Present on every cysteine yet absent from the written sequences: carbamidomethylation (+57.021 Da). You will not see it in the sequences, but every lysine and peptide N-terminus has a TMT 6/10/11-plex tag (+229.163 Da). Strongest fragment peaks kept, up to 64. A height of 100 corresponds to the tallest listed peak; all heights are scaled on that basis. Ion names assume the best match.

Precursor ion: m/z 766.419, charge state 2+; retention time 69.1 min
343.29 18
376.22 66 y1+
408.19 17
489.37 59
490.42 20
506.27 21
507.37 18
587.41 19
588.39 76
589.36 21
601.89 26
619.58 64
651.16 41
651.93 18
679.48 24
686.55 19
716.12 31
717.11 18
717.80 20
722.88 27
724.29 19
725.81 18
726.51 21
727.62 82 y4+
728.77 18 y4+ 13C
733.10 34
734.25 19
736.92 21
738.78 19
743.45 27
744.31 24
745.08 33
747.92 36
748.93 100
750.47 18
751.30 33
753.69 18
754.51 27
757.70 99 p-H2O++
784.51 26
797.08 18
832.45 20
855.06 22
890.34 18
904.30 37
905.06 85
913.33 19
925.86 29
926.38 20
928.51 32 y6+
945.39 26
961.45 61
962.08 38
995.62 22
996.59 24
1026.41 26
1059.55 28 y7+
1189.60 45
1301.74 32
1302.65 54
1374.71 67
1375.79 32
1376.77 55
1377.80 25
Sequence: GSVMSNFFGK - high
Calculated monoisotopic mass: 1530.8270 Da
Explained intensity: 15%
Source protein: DNA polymerase delta subunit 3 (Pold3, Q9EQ28)
Position in protein: 230-239

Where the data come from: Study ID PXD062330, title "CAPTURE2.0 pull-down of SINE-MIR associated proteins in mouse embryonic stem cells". This sample is of Mus musculus origin. CAPTURE2.0 biotin pull-down eluates digested on S-Trap micro columns, TMTsixplex labelled and pooled; nanoLC on ACQUITY BEH C18 column coupled to Orbitrap Eclipse Tribrid, LC-MS/MS. The sample: strain: embryonic stem cells; material: cells; extract: CAPTURE2.0 biotin pull-down (biotinylated dCas9 with MIR-targeting sgRNAs). Digestion was done with trypsin. Instrument: Orbitrap Eclipse; fragmentation: CID. The fragment scans are low resolution (about ±0.5 m/z).